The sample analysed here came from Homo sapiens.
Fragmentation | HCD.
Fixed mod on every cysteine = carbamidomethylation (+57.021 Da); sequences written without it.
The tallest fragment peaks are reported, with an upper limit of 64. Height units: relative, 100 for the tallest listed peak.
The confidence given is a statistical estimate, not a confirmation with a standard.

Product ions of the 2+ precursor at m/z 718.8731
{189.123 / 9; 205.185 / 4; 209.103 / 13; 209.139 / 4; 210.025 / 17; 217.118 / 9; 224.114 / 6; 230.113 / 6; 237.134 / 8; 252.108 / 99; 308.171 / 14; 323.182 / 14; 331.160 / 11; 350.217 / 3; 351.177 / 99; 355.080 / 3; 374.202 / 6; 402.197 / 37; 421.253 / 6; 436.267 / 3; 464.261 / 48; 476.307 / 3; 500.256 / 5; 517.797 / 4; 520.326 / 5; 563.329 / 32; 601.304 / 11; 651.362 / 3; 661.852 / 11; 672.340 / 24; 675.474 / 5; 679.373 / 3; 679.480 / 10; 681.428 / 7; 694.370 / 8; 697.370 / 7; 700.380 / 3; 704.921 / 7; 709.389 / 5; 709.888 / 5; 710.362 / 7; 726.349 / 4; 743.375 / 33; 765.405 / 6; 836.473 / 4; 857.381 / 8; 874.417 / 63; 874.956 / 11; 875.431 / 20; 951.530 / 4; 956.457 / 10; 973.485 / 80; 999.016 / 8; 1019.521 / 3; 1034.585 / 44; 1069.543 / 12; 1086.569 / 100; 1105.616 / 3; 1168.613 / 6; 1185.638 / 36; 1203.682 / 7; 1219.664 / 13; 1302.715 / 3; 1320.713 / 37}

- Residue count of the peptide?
  13 residues in total.

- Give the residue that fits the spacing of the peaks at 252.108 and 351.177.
  Peak-to-peak difference 99.069; matches valine (V), residue mass 99.068.

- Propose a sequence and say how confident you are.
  {"[Carbamyl]-AHVIVMAATNRPN": "99%"}

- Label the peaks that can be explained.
  209.139 -> internal HV-CO; 224.114 -> a2; 230.113 -> y2; 237.134 -> internal HV; 252.108 -> b2; 323.182 -> a3; 350.217 -> internal HVI; 351.177 -> b3; 374.202 -> b7-H2O²⁺; 436.267 -> a4; 464.261 -> b4; 500.256 -> y4; 563.329 -> b5; 601.304 -> y5; 661.852 -> y12²⁺; 672.340 -> y6; 694.370 -> b6; 710.362 -> precursor-NH3²⁺; 726.349 -> y7-NH3; 743.375 -> y7; 765.405 -> b7; 874.417 -> y8; 956.457 -> y9-NH3; 973.485 -> y9; 1069.543 -> y10-NH3; 1086.569 -> y10; 1168.613 -> y11-NH3; 1185.638 -> y11

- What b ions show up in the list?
  b2, b3, b4, b5, b6 and b7.

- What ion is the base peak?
  At m/z 1086.569: y10, corresponding to the last 10 residues (IVMAATNRPN), charge 1+.

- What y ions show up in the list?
  y2, y4, y5, y6, y7, y8, y9, y10, y11 and y12.